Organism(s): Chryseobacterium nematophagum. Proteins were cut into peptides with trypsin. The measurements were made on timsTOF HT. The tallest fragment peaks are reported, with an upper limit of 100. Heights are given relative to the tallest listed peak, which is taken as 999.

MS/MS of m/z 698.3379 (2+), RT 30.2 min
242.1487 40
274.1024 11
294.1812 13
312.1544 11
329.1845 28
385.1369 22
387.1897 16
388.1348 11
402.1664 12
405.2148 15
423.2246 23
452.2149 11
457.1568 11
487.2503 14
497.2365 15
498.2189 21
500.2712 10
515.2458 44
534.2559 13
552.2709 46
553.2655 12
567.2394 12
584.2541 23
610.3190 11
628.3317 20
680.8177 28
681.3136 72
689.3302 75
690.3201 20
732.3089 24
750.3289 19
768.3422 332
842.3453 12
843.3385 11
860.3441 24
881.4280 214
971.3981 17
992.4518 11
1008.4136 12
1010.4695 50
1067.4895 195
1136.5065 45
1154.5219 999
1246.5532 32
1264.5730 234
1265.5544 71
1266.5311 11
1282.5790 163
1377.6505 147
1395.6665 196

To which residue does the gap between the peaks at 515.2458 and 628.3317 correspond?
Subtraction gives 113.0859, which matches the residue mass of leucine or isoleucine (L/I) (113.0841).

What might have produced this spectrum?
IQSGEISEEEFK [near certain, 99%]

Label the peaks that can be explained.
294.1812 -> y2, 423.2246 -> y3, 552.2709 -> y4, 681.3136 -> y5, 768.3422 -> y6, 881.4280 -> y7, 1010.4695 -> y8, 1067.4895 -> y9, 534.2559 -> y9^2+, 1154.5219 -> y10, 1282.5790 -> y11, 242.1487 -> b2, 329.1845 -> b3, 515.2458 -> b5, 628.3317 -> b6, 405.2148 -> y3-H2O, 750.3289 -> y6-H2O, 992.4518 -> y8-H2O, 1136.5065 -> y10-H2O, 1264.5730 -> y11-H2O, 1265.5544 -> y11-NH3, 312.1544 -> b3-NH3, 497.2365 -> b5-H2O, 498.2189 -> b5-NH3, 610.3190 -> b6-H2O, 487.2503 -> a5, 689.3302 -> parent-H2O^2+, 1395.6665 -> parent, 274.1024 -> int(SGE), 387.1897 -> int(SGEI), 388.1348 -> int(EEE)

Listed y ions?
y2, y3, y4, y5, y6, y7, y8, y9, y10 and y11.